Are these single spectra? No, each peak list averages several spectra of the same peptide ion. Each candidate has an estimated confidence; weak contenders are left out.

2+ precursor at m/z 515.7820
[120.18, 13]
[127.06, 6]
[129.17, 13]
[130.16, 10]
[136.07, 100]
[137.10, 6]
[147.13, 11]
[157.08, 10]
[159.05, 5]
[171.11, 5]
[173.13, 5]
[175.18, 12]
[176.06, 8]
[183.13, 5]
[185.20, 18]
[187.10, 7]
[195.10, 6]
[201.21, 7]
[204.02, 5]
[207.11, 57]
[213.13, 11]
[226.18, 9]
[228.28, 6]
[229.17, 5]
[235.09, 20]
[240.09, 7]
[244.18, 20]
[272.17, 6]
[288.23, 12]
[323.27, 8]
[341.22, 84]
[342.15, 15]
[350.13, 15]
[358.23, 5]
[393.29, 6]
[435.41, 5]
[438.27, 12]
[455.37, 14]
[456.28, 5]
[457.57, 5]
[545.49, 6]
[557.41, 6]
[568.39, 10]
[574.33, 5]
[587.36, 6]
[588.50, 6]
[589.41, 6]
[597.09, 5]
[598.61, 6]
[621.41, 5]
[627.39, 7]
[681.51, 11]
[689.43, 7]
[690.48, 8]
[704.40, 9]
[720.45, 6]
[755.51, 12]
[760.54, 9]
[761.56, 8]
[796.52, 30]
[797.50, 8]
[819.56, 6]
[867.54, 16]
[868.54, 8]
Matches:
1. YADLLNPPK (99%)
Elemental formula: C48H75N11O14
Share of listed intensity explained: 46%
Backbone bonds with an ion: 8 of 8
Order taken from the database: none
Assigned peaks:
  129.17 y1-H2O
  147.13 y1
  207.11 a2
  226.18 y2-H2O
  228.28 y4 2+
  235.09 b2
  244.18 y2
  323.27 y3-H2O
  341.22 y3
  350.13 b3
  438.27 y4-NH3
  455.37 y4
  456.28 y4 M+1
  568.39 y5
  681.51 y6
  690.48 b6
  796.52 y7
  797.50 y7 M+1
  867.54 y8
  868.54 y8 M+1

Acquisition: The sample material stems from Zea mays. For these spectra the fragmentation method was HCD. Fragment masses are of low resolution, good to about 0.5 m/z.